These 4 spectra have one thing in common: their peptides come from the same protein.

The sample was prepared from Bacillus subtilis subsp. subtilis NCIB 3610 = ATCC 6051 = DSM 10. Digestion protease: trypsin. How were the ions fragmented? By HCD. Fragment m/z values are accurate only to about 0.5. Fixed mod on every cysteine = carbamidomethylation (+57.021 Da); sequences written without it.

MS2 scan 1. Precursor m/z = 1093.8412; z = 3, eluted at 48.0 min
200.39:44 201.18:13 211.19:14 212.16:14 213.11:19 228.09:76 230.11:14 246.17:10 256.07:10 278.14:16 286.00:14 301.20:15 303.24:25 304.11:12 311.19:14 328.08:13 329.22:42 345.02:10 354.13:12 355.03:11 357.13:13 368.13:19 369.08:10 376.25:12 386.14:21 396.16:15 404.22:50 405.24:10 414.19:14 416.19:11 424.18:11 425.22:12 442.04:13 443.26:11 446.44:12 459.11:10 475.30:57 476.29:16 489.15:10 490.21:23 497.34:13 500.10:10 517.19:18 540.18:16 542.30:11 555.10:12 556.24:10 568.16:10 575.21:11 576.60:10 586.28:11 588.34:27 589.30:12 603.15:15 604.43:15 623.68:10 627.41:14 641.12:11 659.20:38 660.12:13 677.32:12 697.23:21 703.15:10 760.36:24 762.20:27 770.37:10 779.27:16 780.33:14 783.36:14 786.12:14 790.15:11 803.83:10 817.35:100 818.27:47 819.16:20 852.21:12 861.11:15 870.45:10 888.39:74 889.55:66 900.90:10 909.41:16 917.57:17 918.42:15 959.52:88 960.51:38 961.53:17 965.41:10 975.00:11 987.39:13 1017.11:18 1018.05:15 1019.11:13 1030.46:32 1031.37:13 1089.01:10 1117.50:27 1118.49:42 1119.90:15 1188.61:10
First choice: NLTGMMMTHPDDPDYNITDSAAAGTALATGVK, probability 99%
Fragment matches:
817.35,y9+
959.52,y11+
228.09,b2+
888.39,y10+
475.30,y5+
404.22,y4+
818.27,y9+ M+1
329.22,b3+
960.51,y11+ M+1
659.20,y7+
1030.46,y12+
1117.50,y13+
588.34,y6+
303.24,y3+
760.36,y8+
386.14,b4+
368.13,b4-H2O+
517.19,b5+
917.57,b16++
779.27,b7+
476.29,y5+ M+1
301.20,a3+
1031.37,y12+ M+1
660.12,y7+ M+1
589.30,y6+ M+1
405.24,y4+ M+1
246.17,y2+

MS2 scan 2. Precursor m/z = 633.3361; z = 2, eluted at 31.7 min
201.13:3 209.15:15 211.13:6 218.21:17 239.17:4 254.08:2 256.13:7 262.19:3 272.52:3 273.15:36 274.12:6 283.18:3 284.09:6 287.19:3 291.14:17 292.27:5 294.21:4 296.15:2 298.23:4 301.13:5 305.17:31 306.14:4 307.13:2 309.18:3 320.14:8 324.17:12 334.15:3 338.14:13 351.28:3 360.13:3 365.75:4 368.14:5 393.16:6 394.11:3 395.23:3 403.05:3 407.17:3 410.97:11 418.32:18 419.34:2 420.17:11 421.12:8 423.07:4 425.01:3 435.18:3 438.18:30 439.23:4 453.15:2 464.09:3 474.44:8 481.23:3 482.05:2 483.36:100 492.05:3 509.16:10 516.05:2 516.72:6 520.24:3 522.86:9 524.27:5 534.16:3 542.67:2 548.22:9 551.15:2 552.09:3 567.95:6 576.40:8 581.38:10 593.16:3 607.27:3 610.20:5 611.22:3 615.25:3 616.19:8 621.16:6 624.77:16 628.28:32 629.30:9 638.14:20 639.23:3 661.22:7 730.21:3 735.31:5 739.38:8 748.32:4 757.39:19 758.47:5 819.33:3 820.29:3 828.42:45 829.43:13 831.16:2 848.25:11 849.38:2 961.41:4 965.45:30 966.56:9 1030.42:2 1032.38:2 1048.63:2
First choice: NWHAEPILSAK, probability 99%
Fragment matches:
483.36,y9++
828.42,y8+
273.15,a2+
628.28,y6+
305.17,y3+
438.18,b3+
965.45,y9+
638.14,b5+
757.39,y7+
418.32,y4+
218.21,y2+
829.43,y8+ M+1
848.25,b7+
420.17,b3-H2O+
509.16,b4+
629.30,y6+ M+1
966.56,y9+ M+1
576.40,y10++
739.38,y7-H2O+
474.44,y9-H2O++
284.09,b2-NH3+
621.16,b5-NH3+
301.13,b2+
735.31,b6+
758.47,y7+ M+1
961.41,b8+
439.23,b3+ M+1
283.18,b2-H2O+
492.05,b4-NH3+
639.23,b5+ M+1
1030.42,b9-H2O+
419.34,y4+ M+1
849.38,b7+ M+1

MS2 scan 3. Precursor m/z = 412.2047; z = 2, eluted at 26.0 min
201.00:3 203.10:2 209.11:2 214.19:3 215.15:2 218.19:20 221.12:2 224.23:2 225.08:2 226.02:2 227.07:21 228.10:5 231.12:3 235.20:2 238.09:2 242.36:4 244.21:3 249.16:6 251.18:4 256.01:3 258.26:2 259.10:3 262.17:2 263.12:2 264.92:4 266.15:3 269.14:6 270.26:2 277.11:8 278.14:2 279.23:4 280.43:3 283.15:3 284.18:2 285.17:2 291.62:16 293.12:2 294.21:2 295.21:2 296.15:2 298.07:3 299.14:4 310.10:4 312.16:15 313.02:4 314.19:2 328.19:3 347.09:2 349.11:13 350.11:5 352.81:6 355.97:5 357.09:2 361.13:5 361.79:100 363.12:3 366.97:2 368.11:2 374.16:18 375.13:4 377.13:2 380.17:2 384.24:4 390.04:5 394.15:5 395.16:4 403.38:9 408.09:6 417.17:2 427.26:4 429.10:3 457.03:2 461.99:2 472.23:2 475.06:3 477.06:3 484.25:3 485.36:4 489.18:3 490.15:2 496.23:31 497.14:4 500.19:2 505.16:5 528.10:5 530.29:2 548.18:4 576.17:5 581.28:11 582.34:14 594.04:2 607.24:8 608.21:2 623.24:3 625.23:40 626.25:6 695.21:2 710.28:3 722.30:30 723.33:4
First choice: TPEFMAK, probability 99%
Fragment matches:
361.79,y6++
625.23,y5+
496.23,y4+
722.30,y6+
218.19,y2+
349.11,y3+
403.38,parent-H2O++
607.24,y5-H2O+
626.25,y5+ M+1
350.11,y3+ M+1
723.33,y6+ M+1
497.14,y4+ M+1
310.10,b3-H2O+
328.19,b3+

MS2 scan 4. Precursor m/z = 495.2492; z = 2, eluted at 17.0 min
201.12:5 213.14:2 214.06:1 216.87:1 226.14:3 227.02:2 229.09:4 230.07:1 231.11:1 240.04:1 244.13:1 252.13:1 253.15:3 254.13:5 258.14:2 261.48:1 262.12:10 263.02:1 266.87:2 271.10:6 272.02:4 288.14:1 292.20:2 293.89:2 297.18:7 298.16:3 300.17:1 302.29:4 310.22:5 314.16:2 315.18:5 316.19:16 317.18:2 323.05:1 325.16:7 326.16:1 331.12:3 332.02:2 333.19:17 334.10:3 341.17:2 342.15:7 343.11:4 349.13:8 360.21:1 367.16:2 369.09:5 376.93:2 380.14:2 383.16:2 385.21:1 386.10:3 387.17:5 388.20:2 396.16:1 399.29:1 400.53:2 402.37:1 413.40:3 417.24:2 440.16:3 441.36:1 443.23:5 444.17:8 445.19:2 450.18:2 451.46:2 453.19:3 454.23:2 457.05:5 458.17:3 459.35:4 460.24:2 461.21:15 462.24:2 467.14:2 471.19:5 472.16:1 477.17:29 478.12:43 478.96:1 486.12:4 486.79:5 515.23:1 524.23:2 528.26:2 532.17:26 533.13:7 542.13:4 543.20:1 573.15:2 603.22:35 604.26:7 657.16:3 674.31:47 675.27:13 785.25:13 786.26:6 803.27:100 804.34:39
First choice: SVEAAAQADK, probability 99%
Fragment matches:
803.27,y8+
674.31,y7+
804.34,y8+ M+1
603.22,y6+
532.17,y5+
333.19,y3+
316.19,b3+
461.21,y4+
785.25,y8-H2O+
675.27,y7+ M+1
262.12,y2+
444.17,y4-NH3+
604.26,y6+ M+1
533.13,y5+ M+1
315.18,y3-H2O+
387.17,b4+
369.09,b4-H2O+
440.16,b5-H2O+
462.24,y4+ M+1
445.19,y4-NH3+ M+1
388.20,b4+ M+1

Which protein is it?
Alkaline phosphatase 4 (phoA, P19406).

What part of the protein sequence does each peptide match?
NLTGMMMTHPDDPDYNITDSAAAGTALATGVK (89-120), NWHAEPILSAK (344-354), TPEFMAK (356-362), SVEAAAQADK (389-398).

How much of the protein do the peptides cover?
Coverage: 60 of 461 residues, 13%.